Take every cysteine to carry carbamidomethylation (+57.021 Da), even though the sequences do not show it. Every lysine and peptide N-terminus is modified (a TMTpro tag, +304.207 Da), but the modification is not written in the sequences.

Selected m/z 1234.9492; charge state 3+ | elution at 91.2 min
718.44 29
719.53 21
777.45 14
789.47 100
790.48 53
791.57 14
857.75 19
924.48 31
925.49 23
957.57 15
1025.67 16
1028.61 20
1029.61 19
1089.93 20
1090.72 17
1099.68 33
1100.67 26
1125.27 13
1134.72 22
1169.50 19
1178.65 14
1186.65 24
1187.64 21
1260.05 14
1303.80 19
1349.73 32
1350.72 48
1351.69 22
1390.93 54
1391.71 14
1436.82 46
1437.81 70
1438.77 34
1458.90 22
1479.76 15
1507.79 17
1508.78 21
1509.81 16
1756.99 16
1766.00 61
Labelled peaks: 718.44 (b5) | 777.45 (y7) | 789.47 (b6) | 790.48 (b6 isotope) | 924.48 (y8) | 925.49 (y8 isotope) | 957.57 (b8) | 1028.61 (b9) | 1099.68 (b10) | 1100.67 (b10 isotope) | 1125.27 (y20^2 or b21-H2O^2) | 1186.65 (b11) | 1187.64 (b11 isotope) | 1349.73 (y12) | 1436.82 (y13) | 1437.81 (b14-NH3) | 1438.77 (b14-NH3 isotope) | 1507.79 (y14)
First choice: AEAAAAPAAASGPNQMSFTFASPTQVFFNGANVR
Reliability: 0.90
Modifications: only the fixed ones | Mass error: +1.0 ppm | Share of listed intensity explained: 54% | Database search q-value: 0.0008 | Protein: ATP synthase F(1) complex subunit delta, mitochondrial (ATP5F1D, P30049) | Protein's organism: Homo sapiens | Specificity: one end was not made by the enzyme | Order not fixed by the main ion series: A1-A5, P7-A8, G12-F20, P23-V26, F28-R34

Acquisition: Sampled organism(s): Homo sapiens. The sample was digested using trypsin. Acquired on Orbitrap Eclipse with CID. Fragment masses are of low resolution, good to about 0.5 m/z.